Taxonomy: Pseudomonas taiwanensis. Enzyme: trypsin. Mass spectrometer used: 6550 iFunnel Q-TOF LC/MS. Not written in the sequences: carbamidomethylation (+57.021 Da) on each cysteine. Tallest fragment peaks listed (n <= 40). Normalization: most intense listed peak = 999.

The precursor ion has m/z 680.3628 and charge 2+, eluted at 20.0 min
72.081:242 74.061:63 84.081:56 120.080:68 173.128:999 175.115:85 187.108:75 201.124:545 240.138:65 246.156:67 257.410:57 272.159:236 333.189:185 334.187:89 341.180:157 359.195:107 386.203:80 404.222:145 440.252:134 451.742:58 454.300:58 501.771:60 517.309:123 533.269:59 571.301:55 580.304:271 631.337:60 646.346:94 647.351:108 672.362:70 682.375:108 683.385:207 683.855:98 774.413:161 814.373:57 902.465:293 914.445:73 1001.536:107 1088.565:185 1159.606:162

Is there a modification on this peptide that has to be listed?
Nope.

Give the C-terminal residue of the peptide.
The residue is arginine (R).

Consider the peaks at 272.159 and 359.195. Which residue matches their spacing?
The spacing of 87.036 matches serine (S), whose residue mass is 87.032.

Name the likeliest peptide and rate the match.
1) TVASVQQELASAR (confidence 0.99)

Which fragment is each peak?
173.128 → a2
201.124 → b2
902.465 → y8
580.304 → y11++
72.081 → immonium V
272.159 → b3
333.189 → y3
1088.565 → y10
1159.606 → y11
774.413 → y7
341.180 → b4-H2O
404.222 → y4
440.252 → b5-H2O
517.309 → y5
1001.536 → y9
359.195 → b4
646.346 → y6
175.115 → y1
386.203 → int(ASVQ)
187.108 → int(SV)
246.156 → y2
74.061 → a1
451.742 → y8++
571.301 → y11-H2O++

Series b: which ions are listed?
b2, b3 and b4.

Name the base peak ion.
The peak at m/z 173.128 is the ion a2, which here means the first 2 residues (TV), charge 1+, minus CO.

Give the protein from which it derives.
AAA family ATPase (HU747_03095, A0ABR6V3X7), residues 529 to 541.